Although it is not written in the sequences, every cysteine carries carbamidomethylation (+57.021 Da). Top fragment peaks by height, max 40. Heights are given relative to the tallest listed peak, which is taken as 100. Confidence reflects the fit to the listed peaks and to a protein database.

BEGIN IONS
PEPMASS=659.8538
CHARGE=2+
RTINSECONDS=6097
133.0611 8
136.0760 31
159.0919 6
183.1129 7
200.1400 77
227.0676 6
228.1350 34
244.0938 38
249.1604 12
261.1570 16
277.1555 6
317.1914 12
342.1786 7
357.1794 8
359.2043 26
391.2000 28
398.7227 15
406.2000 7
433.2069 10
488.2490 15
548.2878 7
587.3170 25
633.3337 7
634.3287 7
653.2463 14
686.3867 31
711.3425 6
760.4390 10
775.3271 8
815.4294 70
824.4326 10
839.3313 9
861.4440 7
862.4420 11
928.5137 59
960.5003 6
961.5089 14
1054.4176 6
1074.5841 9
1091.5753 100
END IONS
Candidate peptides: {"NIYIEVVEPSR": 0.99}
Mods: none; Calculated monoisotopic mass: 1317.6929 Da; Error: +0.1 ppm; Cleavages seen: 7 of 10; Stretches of unproven order: N1-I2, P9-R11
Explained peaks: y9 = 1091.58, a2 = 200.14, y7 = 815.43, y8 = 928.51, b2 = 228.14, y6 = 686.39, Y immonium = 136.08, b3 = 391.20, y3 = 359.20, y5 = 587.32, y4 = 488.25, internal IY-28 = 249.16, y3-17 = 342.18, internal YIE = 406.20, b8 = 960.50, internal IY = 277.16

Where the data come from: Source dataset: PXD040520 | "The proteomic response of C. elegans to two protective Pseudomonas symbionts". Sample organism: Caenorhabditis elegans. About 1,500 worms per replicate were lysed with SDS/guanidinium buffer, sonicated with glass beads, reduced, alkylated and digested by SP3. Label-free DDA HCD nanoLC-MS/MS used a 2 h gradient on a 50 cm C18 column with an Orbitrap Fusion Lumos. Sample details: material: whole body; genotype: wild type; treatment: Escherichia coli OP50 (control); time: 12 h post L4 (young adult); medium: peptone-free medium plates. The sample was digested using trypsin. Tandem mass spectra were obtained on Orbitrap Fusion Lumos by means of HCD fragmentation.